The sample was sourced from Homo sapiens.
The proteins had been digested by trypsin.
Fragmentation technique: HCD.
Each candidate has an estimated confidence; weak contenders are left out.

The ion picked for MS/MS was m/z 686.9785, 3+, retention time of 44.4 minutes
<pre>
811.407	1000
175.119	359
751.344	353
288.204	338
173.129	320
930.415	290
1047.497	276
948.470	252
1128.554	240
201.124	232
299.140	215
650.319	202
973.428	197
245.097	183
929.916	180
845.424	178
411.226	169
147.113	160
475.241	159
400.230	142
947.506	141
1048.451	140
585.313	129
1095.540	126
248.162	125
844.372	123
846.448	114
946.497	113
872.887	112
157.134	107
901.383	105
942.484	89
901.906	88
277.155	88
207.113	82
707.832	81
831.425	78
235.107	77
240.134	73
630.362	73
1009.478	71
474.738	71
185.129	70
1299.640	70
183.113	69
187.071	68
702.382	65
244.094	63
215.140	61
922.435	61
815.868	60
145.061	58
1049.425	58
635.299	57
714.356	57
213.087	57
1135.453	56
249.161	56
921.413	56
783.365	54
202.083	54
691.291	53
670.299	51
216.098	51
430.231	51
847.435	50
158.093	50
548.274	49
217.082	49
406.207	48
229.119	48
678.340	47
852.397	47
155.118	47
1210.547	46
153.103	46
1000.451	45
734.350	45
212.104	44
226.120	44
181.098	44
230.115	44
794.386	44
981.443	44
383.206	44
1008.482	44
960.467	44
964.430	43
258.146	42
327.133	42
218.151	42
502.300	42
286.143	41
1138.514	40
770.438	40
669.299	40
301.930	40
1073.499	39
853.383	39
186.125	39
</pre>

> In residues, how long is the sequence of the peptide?
It has 20 residues.

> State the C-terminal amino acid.
Arginine (R).

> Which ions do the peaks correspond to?
y1 175.119 | y3 400.230 | y5 585.313 | y6 714.356 | y7 811.407 | y7^2 406.207 | y8 948.470 | y8^2 474.738 | y9 1095.540 | y9^2 548.274 | y11 1299.640 | y11^2 650.319 | y12^2 707.832 | y13^2 751.344 | y14^2 815.868 | y15^2 844.372 | y16^2 872.887 | y18^2 929.916 | y19^2 973.428 | b2 201.124 | b3 258.146 | y1-NH3 158.093 | y3-NH3 383.206 | y7-NH3 794.386 | y18-NH3^2 921.413 | y19-H2O^2 964.430 | b2-H2O 183.113 | b3-H2O 240.134 | a2 173.129 | internal-SG 145.061 | internal-GE 187.071 | internal-SGG 202.083 | internal-ES 217.082 | internal-QP 226.120 | internal-GGE 244.094 | y18^2 iso1 930.415

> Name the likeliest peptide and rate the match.
LSGGGGESDGFFHPEGQPQR
ID confidence: very strong, 99%
Lower-ranked matches: n/a

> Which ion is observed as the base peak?
It is y7 at m/z 811.407: the last 7 residues (PEGQPQR), charge 1+.

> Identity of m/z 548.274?
At m/z 548.274: y9^2, corresponding to the last 9 residues (FHPEGQPQR), charge 2+.

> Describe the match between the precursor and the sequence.
That is an error of -2.6 ppm, since the calculated m/z is 686.9803.